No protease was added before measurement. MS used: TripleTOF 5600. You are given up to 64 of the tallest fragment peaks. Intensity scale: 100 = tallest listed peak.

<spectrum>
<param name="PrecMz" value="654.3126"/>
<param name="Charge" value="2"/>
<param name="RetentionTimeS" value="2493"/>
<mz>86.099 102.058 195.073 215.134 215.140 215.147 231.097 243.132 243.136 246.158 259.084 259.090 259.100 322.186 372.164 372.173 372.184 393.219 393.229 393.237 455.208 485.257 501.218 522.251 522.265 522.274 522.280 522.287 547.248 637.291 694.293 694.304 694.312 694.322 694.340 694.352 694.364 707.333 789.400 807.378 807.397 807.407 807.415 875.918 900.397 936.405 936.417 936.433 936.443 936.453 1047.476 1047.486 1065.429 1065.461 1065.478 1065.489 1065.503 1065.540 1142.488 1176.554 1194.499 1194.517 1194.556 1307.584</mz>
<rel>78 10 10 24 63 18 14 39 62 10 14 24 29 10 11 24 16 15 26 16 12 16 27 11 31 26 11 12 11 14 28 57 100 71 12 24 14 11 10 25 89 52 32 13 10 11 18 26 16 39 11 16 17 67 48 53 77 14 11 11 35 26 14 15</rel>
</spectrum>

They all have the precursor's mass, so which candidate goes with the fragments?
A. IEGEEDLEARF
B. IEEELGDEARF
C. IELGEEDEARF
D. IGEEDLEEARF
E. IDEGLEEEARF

Answer: B
The b and y ion matches total 6 for A, 12 for B, 7 for C, 4 for D and 4 for E.

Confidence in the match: confident, 99%
Fragment annotation:
immonium L/I: 86.099
a2: 215.140
b2: 243.132
y2: 322.186
b3: 372.173
y3: 393.229
b4: 501.218
y4: 522.265
y5: 637.291
y6: 694.312
y7-H2O: 789.400
y7: 807.397
y8: 936.443
y9-H2O: 1047.476
y9: 1065.489
y10: 1194.517